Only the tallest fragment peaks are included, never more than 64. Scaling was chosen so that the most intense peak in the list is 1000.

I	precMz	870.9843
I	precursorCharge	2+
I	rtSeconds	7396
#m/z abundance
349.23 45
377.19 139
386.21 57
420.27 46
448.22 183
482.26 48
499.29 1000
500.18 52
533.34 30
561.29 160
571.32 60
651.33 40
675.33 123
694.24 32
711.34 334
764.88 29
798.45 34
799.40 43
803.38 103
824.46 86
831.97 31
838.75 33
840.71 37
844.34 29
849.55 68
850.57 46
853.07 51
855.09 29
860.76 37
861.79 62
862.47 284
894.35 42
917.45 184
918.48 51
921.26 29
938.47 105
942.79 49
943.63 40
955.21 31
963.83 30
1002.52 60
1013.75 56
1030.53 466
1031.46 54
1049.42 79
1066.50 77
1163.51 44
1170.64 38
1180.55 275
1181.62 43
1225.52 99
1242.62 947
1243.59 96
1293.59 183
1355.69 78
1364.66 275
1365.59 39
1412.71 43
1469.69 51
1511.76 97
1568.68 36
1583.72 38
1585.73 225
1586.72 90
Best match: [TMT6plex]-FALNQNLPDLGGPR (99%)
Mods: a TMT 6/10/11-plex tag on the N-terminus | Molecular formula: C75[13C]4H126N21[15N]O22 | Error: +1.1 ppm | Bonds covered: 11 of 13 | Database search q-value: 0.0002 | Protein match: KN motif and ankyrin repeat domain-containing protein 3 (KANK3, Q6NY19) | Organism: Homo sapiens | Precursor neutral mass: 1739.954 Da
Annotated peaks: a1 (349.23), b1 (377.19), y4 (386.21), a2 (420.27), b2 (448.22), y5-NH3 (482.26), y5 (499.29), y5 isotope (500.18), a3 (533.34), b3 (561.29), b4 (675.33), y7-NH3 (694.24), y7 (711.34), b5 (803.38), y8 (824.46), b6 (917.45), b6 isotope (918.48), y9 (938.47), a7 (1002.52), b7 (1030.53), b7 isotope (1031.46), y10-NH3 (1049.42), y10 (1066.50), y11-NH3 (1163.51), y11 (1180.55), y11 isotope (1181.62), b9-NH3 (1225.52), b9 (1242.62), b9 isotope (1243.59), y12 (1293.59), b10 (1355.69), y13 (1364.66), y13 isotope (1365.59), b11 (1412.71), b12 (1469.69)

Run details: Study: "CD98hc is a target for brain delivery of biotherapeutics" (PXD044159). Origin (species): Homo sapiens. Peptides were generated by digestion with trypsin. Fragmentation: CID; instrument: Orbitrap Fusion. MS2 resolution: low (0.5 m/z tolerance).